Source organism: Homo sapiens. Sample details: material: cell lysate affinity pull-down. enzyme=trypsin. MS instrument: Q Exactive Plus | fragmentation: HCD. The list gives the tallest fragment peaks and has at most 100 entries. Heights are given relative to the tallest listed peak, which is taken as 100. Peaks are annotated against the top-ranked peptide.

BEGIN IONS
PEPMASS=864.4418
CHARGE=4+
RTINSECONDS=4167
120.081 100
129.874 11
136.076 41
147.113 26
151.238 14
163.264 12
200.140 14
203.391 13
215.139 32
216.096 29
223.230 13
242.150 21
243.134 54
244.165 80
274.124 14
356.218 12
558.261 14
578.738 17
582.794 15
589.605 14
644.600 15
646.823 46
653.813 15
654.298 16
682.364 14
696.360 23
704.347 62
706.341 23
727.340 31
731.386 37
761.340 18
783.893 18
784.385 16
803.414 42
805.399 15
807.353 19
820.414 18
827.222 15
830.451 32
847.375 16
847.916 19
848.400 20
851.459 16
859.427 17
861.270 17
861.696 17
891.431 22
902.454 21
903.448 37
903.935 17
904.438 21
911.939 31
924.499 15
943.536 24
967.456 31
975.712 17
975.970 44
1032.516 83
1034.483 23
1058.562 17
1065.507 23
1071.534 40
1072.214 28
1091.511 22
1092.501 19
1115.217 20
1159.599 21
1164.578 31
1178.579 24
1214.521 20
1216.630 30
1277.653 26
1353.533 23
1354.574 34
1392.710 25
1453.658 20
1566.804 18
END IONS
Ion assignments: 891.43 (y7), 1091.51 (y9 +EA), 653.81 (y11++ +SQ), 1453.66 (y12 +F), 727.34 (y12++), 783.89 (y13++ +L), 847.92 (y14++ +Q), 911.94 (y15++ +Q), 975.97 (y16++ +Q), 1032.52 (y17++ +L), 1071.53 (y27+++), 243.13 (b2 +LE), 356.22 (b3 +L), 1178.58 (b10), 646.82 (b11++ +N), 696.36 (b12++ +V), 967.46 (y16-NH3++), 215.14 (a2), 120.08 (immonium F)
Best candidate: LELC(+57.02)AVH(+57.02)ALNNVLQQQLFSQEAADEIC(+57.02)KR
Chance of being right: 0.35